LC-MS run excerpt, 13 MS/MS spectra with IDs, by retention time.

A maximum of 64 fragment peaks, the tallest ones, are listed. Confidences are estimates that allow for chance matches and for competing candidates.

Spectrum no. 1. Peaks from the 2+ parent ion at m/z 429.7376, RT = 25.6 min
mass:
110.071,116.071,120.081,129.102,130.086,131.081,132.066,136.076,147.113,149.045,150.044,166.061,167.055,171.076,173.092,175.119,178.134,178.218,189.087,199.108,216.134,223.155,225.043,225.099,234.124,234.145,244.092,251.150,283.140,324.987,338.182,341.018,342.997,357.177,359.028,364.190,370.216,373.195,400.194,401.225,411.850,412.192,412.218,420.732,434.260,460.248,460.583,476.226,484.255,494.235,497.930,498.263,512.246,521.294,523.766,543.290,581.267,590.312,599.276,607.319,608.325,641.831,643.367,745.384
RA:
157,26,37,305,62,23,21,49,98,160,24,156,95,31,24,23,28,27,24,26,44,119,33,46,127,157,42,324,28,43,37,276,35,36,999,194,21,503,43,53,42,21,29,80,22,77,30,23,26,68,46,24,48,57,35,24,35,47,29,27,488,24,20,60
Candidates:
1. LHSSSLSK (prob. 0.99)
Explained intensity: 50%
Annotation:
  147.113 y1 +K
  234.145 y2 +S
  434.260 y4 +SL
  521.294 y5 +S
  608.325 y6 +S
  745.384 y7 +H
  373.195 y7++
  251.150 b2 +LH
  338.182 b3 +S
  512.246 b5 +SS
  129.102 y1-H2O
  130.086 y1-NH3
  216.134 y2-H2O
  590.312 y6-H2O
  364.190 y7-H2O++
  494.235 b5-H2O
  607.319 b6-H2O
  223.155 a2
  484.255 a5
  420.732 precursor-H2O++
  225.099 internal HS
  110.071 immonium H

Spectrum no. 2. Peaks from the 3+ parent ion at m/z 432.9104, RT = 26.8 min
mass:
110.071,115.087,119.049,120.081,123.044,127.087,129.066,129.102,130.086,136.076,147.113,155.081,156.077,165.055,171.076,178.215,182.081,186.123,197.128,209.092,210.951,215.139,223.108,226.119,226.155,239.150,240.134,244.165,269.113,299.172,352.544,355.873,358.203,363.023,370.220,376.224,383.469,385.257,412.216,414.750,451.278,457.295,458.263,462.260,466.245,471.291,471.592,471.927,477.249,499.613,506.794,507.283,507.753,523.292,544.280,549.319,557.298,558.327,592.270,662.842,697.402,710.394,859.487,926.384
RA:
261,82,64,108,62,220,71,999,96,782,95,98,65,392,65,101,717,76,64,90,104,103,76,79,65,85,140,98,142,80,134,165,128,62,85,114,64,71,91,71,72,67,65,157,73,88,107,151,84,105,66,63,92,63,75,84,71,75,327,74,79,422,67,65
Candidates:
1. KQKSVKEISSY (prob. 0.99)
Explained intensity: 27%
Annotation:
  182.081 y1 +Y
  269.113 y2 +S
  385.257 b3 +KQK
  414.750 b7++
  471.291 b8++ +I
  558.327 b10++ +SS
  239.150 b2-H2O
  240.134 b2-NH3
  120.081 b2-H2O++
  549.319 b10-H2O++
  458.263 internal KEIS
  136.076 immonium Y

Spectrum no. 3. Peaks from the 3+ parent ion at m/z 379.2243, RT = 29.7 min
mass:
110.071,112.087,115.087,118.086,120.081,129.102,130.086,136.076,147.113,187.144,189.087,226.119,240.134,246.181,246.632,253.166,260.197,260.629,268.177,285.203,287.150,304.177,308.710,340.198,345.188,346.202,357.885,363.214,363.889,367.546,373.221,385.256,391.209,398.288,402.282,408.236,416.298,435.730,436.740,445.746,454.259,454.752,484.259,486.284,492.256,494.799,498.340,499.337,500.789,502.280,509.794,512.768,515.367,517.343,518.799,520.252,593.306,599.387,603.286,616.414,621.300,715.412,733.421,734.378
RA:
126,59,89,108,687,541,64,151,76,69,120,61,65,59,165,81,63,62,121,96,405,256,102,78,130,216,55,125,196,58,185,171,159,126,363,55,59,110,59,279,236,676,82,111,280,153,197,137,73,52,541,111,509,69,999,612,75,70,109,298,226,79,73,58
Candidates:
1. FRSETLRKV (prob. 0.99)
Explained intensity: 57%
Annotation:
  118.086 y1 +V
  246.181 y2 +K
  402.282 y3 +R
  515.367 y4 +L
  616.414 y5 +T
  308.710 y5++
  494.799 y8++ +RSE
  304.177 b2 +FR
  391.209 b3 +S
  520.252 b4 +E
  260.629 b4++
  621.300 b5 +T
  734.378 b6 +L
  445.746 b7++ +R
  509.794 b8++ +K
  385.256 y3-NH3
  498.340 y4-NH3
  599.387 y5-NH3
  408.236 y7-NH3++
  486.284 y8-NH3++
  287.150 b2-NH3
  603.286 b5-H2O
  436.740 b7-H2O++
  500.789 b8-H2O++
  363.214 a3
  492.256 a4
  593.306 a5
  373.221 precursor-H2O+++
  285.203 internal RK
  398.288 internal LRK
  499.337 internal TLRK
  112.087 immonium R-NH3
  120.081 immonium F

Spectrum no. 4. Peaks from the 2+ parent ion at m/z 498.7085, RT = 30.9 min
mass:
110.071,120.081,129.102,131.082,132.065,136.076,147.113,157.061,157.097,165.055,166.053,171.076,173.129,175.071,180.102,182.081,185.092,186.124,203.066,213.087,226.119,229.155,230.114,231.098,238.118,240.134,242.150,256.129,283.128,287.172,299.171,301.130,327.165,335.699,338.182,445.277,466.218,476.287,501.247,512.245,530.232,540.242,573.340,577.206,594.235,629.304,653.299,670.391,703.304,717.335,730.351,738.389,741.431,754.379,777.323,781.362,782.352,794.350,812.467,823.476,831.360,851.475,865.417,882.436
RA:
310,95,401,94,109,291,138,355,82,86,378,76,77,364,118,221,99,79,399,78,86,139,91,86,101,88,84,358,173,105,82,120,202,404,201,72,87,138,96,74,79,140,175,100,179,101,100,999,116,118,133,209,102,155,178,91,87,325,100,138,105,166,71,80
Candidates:
1. SDSIHYQM(+15.99) (prob. 0.99)
Explained intensity: 33%
Annotation:
  166.053 y1 +M(+15.99)
  594.235 y4 +HYQ
  794.350 y6 +SI
  203.066 b2 +SD
  540.242 b5 +SIH
  703.304 b6 +Y
  831.360 b7 +Q
  230.114 y2-CH4SO
  530.232 y4-CH4SO
  577.206 y4-NH3
  730.351 y6-CH4SO
  777.323 y6-NH3
  175.071 a2
  512.245 a5
  338.182 internal SIH
  501.247 internal SIHY
  110.071 immonium H
  136.076 immonium Y

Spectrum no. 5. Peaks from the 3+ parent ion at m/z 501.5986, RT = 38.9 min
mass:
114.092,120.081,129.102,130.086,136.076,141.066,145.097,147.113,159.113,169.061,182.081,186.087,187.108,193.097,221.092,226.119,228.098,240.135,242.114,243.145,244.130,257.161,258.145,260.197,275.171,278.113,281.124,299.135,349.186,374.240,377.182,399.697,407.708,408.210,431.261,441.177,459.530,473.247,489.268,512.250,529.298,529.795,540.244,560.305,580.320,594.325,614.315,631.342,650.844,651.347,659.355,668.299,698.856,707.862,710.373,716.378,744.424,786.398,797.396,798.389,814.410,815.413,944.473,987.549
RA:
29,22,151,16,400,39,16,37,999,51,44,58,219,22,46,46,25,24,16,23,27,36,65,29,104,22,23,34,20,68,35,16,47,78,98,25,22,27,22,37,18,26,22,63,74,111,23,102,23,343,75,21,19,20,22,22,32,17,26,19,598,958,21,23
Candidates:
1. ANGTTADKIAADNKL (prob. 0.90)
Explained intensity: 13%
Annotation:
  260.197 y2 +KL
  374.240 y3 +N
  489.268 y4 +D
  560.305 y5 +A
  631.342 y6 +A
  744.424 y7 +I
  987.549 y9 +DK
  529.795 y10++ +A
  580.320 y11++ +T
  659.355 y13++ +GT
  716.378 y14++ +N
  186.087 b2 +AN
  114.092 y1-H2O
  614.315 y6-NH3
  650.844 y13-NH3++
  707.862 y14-NH3++
  169.061 b2-NH3
Likely co-fragmented peptide: SVYGYGVQK/2 at m/z 500.76, with y1 147.113, b2 187.108, y2 275.171, y4 431.261, y5 594.325, y6 651.347, y7 814.410

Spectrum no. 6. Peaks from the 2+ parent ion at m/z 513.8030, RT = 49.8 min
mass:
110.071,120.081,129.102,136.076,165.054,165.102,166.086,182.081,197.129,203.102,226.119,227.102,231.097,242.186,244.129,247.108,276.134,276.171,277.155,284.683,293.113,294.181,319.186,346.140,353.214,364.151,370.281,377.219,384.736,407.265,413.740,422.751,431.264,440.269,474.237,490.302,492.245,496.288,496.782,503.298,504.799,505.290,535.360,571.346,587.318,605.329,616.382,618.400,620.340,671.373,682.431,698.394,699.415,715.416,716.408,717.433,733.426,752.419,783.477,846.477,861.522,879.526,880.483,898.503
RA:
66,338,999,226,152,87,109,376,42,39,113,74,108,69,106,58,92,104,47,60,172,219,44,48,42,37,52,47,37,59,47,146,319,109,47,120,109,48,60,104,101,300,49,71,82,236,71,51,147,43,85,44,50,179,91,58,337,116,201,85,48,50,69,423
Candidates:
1. KDTFKIKF (prob. 0.99)
Explained intensity: 50%
Annotation:
  166.086 y1 +F
  294.181 y2 +K
  407.265 y3 +I
  535.360 y4 +K
  682.431 y5 +F
  783.477 y6 +T
  898.503 y7 +D
  244.129 b2 +KD
  492.245 b4 +TF
  620.340 b5 +K
  733.426 b6 +I
  861.522 b7 +K
  431.264 b7++
  276.171 y2-H2O
  277.155 y2-NH3
  226.119 b2-H2O
  227.102 b2-NH3
  474.237 b4-H2O
  715.416 b6-H2O
  422.751 b7-NH3++
  504.799 precursor-H2O++
  505.290 precursor-NH3++
  242.186 internal KI
  346.140 internal DTF-H2O
  364.151 internal DTF
  370.281 internal KIK
  377.219 internal TFK
  490.302 internal TFKI
  120.081 immonium F
Likely co-fragmented peptide: FQKVITEY/2 at m/z 514.28, with y1 182.081, b2 276.134, b4 503.298, b5 616.382, b6 717.433, y6 752.419, b7 846.477, y7 880.483

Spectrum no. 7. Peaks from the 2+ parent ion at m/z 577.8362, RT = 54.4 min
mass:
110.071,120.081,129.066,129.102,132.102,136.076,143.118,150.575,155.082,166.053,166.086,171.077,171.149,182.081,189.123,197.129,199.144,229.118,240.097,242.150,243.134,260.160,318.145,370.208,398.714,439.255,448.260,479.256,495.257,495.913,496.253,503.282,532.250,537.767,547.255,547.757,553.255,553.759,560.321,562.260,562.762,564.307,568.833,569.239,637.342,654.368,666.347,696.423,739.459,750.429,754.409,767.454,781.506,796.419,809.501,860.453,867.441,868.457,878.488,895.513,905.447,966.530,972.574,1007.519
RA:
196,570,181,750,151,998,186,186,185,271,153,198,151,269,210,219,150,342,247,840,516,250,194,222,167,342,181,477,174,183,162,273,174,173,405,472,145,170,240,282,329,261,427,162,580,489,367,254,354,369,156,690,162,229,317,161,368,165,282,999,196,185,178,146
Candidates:
1. QQRLQLQQL (prob. 0.99)
Explained intensity: 37%
Annotation:
  132.102 y1 +L
  260.160 y2 +Q
  654.368 b5
  767.454 b6 +L
  895.513 b7 +Q
  448.260 b7++
  242.150 y2-H2O
  243.134 y2-NH3
  370.208 y3-H2O
  240.097 b2-NH3
  637.342 b5-NH3
  750.429 b6-NH3
  878.488 b7-NH3
  439.255 b7-H2O++
  503.282 b8-H2O++
  739.459 a6
  568.833 precursor-H2O++

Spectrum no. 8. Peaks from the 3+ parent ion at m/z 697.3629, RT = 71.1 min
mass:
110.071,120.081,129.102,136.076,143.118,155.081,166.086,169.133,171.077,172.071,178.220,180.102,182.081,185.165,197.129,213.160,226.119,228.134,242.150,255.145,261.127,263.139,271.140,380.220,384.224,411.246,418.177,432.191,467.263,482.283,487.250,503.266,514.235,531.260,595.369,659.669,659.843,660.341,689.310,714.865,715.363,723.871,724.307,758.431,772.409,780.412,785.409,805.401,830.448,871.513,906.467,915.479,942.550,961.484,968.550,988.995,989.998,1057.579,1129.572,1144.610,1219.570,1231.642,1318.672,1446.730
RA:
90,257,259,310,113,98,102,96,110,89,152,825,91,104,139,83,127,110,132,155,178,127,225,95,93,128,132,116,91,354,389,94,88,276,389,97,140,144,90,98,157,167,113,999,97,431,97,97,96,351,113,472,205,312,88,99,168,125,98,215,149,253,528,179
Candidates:
1. IM(+15.99)GNVLQSSSDAIYLARHV (prob. 0.99)
Explained intensity: 67%
Annotation:
  255.145 y2 +HV
  411.246 y3 +R
  482.283 y4 +A
  595.369 y5 +L
  758.431 y6 +Y
  871.513 y7 +I
  942.550 y8 +A
  1057.579 y9 +D
  1144.610 y10 +S
  1231.642 y11 +S
  1318.672 y12 +S
  659.843 y12++
  1446.730 y13 +Q
  723.871 y13++
  780.412 y14++ +L
  915.479 y17++ +GNV
  988.995 y18++ +M(+15.99)
  659.669 y18+++
  261.127 b2 +IM(+15.99)
  432.191 b4 +GN
  531.260 b5 +V
  772.409 b7 +LQ
  1219.570 b12
  714.865 y13-H2O++
  715.363 y13-NH3++
  906.467 y17-H2O++
  197.129 b2-CH4SO
  467.263 b5-CH4SO
  514.235 b5-NH3
  503.266 a5
  172.071 internal GN
  185.165 internal VL-CO
  213.160 internal VL
  242.150 internal LQ
  271.140 internal GNV
  384.224 internal GNVL
  418.177 internal M(+15.99)GNV
  110.071 immonium H
  136.076 immonium Y
  660.341 y12++ iso1

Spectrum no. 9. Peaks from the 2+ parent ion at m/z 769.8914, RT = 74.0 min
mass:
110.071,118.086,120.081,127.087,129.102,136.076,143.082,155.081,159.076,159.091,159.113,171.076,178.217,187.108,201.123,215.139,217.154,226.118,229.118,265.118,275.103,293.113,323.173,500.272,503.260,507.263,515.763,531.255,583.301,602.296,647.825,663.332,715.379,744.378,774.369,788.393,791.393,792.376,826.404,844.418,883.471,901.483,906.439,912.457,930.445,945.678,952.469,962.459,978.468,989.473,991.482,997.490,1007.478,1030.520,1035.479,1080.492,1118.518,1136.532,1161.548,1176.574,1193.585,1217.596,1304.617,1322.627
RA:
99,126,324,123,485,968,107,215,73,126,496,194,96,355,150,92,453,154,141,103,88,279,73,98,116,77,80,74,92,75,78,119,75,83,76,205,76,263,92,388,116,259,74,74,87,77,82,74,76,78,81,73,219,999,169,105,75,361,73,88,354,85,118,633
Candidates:
1. SVTGWKEIEYEVV (prob. 0.99)
Explained intensity: 54%
Annotation:
  118.086 y1 +V
  217.154 y2 +V
  187.108 b2 +SV
  531.255 b5 +TGW
  788.393 b7 +KE
  901.483 b8 +I
  1030.520 b9 +E
  515.763 b9++
  1193.585 b10 +Y
  1322.627 b11 +E
  883.471 b8-H2O
  1304.617 b11-H2O
  159.113 a2
  503.260 a5
  159.076 internal TG
  201.123 internal VT
  229.118 internal EV
  265.118 internal EY-CO
  275.103 internal EY-H2O
  293.113 internal EY
  500.272 internal KEIE
  136.076 immonium Y
  159.091 immonium W

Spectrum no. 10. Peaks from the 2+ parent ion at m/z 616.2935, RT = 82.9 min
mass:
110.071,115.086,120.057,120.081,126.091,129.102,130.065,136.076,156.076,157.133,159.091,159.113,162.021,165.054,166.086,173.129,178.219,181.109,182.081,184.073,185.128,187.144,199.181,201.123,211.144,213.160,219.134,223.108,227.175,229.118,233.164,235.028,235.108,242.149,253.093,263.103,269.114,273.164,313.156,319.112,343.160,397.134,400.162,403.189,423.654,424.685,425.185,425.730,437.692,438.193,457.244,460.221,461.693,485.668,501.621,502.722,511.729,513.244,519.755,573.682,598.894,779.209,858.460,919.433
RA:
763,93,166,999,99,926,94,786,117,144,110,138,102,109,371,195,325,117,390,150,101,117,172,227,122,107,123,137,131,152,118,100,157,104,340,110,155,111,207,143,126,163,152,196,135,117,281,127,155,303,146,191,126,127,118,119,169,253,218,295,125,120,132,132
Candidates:
1. HDFLKYDFF (prob. 0.99)
Explained intensity: 32%
Annotation:
  166.086 y1 +F
  313.156 y2 +F
  253.093 b2 +HD
  400.162 b3 +F
  513.244 b4 +L
  919.433 b7 +KYD
  460.221 b7++
  110.071 immonium H
  120.081 immonium F
  136.076 immonium Y

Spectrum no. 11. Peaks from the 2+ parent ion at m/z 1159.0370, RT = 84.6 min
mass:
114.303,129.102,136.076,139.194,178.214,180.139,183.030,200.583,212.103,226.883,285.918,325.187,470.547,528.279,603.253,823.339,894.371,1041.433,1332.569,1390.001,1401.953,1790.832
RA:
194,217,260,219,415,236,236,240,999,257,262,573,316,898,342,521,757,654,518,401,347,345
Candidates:
1. HDEAQQNAFYQVLNMPNLNA (prob. 0.90)
Explained intensity: 45%
Annotation:
  528.279 y5
  823.339 b7
  894.371 b8 +A
  1041.433 b9 +F
  1332.569 b11 +YQ
  325.187 internal PNL
  136.076 immonium Y

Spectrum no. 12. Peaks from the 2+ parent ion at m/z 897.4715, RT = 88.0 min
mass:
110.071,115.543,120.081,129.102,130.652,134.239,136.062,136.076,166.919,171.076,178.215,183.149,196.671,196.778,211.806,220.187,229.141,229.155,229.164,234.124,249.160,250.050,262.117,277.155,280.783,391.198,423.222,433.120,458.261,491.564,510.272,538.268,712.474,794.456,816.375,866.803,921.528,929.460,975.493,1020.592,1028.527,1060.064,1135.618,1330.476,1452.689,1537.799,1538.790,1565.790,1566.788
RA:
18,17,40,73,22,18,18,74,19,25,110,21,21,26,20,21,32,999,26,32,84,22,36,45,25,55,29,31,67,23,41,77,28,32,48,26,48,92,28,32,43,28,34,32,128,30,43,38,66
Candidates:
1. YLNFVKGVVDSDDLPL (prob. 0.99)
Explained intensity: 66%
Annotation:
  229.155 y2 +PL
  277.155 b2 +YL
  391.198 b3 +N
  538.268 b4 +F
  921.528 b8
  1020.592 b9 +V
  1135.618 b10 +D
  1452.689 b13 +SDD
  1565.790 b14 +L
  249.160 a2
  510.272 a4
  1537.799 a14
  234.124 internal NF-CO
  262.117 internal NF
  433.120 internal DSDD
  120.081 immonium F
  136.076 immonium Y
  1538.790 a14 iso1
  1566.788 b14 iso1

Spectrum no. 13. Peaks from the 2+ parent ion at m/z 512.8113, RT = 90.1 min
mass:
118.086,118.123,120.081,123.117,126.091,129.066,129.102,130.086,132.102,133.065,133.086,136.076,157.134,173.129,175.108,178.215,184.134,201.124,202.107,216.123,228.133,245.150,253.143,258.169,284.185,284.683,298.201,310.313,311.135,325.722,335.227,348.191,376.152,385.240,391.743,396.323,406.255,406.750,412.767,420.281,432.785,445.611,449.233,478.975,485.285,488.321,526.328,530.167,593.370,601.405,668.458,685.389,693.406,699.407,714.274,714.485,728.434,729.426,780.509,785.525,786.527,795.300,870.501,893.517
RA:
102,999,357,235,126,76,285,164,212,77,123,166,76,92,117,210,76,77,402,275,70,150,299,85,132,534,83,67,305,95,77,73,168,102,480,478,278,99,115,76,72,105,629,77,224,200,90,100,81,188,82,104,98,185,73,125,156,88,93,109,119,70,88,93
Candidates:
1. (-17.03)-QQALLRISL (prob. 0.90)
Explained intensity: 13%
Annotation:
  132.102 y1 +L
  488.321 y4 +RIS
  601.405 y5 +L
  714.485 y6 +L
  785.525 y7 +A
  311.135 b3 +(-17.03)-QQA
  693.406 b6 +LLR
  893.517 b8 +IS
  201.124 y2-H2O

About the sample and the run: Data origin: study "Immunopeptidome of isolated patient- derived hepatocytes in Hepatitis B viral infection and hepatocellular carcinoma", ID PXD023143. Taxonomy: Homo sapiens. Recorded for this sample: extract: HLA-I bound peptides (immunoprecipitation). The workflow contained no protease digestion step. Fragmentation: HCD; instrument: Orbitrap Fusion Lumos.